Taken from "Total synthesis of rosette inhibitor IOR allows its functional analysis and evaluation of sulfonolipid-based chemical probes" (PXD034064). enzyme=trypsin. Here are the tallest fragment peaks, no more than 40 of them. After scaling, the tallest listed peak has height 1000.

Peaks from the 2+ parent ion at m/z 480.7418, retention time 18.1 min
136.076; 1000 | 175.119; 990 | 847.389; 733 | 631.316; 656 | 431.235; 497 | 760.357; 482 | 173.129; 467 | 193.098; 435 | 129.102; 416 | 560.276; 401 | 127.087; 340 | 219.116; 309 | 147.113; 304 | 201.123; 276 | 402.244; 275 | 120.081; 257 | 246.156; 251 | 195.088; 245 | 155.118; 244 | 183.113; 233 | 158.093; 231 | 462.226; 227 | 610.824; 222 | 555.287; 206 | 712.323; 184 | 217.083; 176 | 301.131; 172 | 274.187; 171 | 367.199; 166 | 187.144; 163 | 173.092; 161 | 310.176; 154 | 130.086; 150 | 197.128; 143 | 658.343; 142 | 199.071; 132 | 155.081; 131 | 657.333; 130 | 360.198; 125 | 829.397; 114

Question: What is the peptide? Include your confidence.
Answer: LSEAEANAR
Est. probability: 0.99
Runners-up: n/a

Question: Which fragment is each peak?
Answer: y1-NH3 158.093 | a2 173.129 | y1 175.119 | b2-H2O 183.113 | internal-SE-H2O 199.071 | b2 201.123 | internal-SE 217.083 | y2 246.156 | y3 360.198 | y4 431.235 | y5 560.276 | y6 631.316 | y7 760.357 | y8 847.389

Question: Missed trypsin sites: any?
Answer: The peptide contains none.

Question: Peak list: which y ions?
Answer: y1, y2, y3, y4, y5, y6, y7 and y8.

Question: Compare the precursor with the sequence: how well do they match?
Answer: Error in ppm: +1.9 (calculated m/z 480.7409).